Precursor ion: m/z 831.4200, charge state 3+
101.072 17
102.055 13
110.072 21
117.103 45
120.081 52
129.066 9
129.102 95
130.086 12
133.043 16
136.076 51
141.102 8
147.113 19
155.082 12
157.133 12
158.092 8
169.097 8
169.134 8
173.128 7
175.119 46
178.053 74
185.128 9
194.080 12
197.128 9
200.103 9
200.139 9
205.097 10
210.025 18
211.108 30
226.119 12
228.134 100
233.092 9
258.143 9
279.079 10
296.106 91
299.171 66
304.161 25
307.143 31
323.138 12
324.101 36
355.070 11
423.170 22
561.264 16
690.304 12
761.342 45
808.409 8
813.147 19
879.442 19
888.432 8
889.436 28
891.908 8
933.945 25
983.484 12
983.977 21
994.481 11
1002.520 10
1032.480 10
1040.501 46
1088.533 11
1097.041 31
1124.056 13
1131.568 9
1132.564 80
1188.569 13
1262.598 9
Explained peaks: y1 175.119; y2 304.161; y4 561.264; y5 690.304; y6 761.342; y7 889.436; y8 1002.520; y9 1131.568; y15++ 933.945; y16++ 983.484; y17++ 1040.501; y18++ 1097.041; y19++ 1132.564; b2 228.134; b3 299.171; y1-NH3 158.092; y18-NH3++ 1088.533; y19-NH3++ 1124.056; b2-NH3 211.108; a2 200.139; int(AI-CO) 157.133; int(AI) 185.128; int(QA) 200.103; Q immonium 101.072; E immonium 102.055; F immonium 120.081; y16++ isotope 983.977
Plausible peptides:
1) VQAINVSSRFEEEIKAEQEER as its M+1 isotope | strong
Modified residues: none
Elemental formula: C105H171N31O39
Explained intensity: 49%
Backbone bonds with an ion: 13 of 20
Source protein: EF-hand domain-containing protein D2 (EFHD2, Q96C19)
Protein positions: 198-218
Protein's organism: Homo sapiens
Residues the ladder does not order: V1-Q2, S7-E12, Q18-E19

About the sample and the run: The specimen is from Homo sapiens. Conditions of this sample: material: peripheral blood mononuclear cells; treatment: inflammatory stimulation; extract: nuclear proteins; method: Q Exactive LC-MS/MS. The proteins had been digested by trypsin. MS/MS fragmentation: HCD.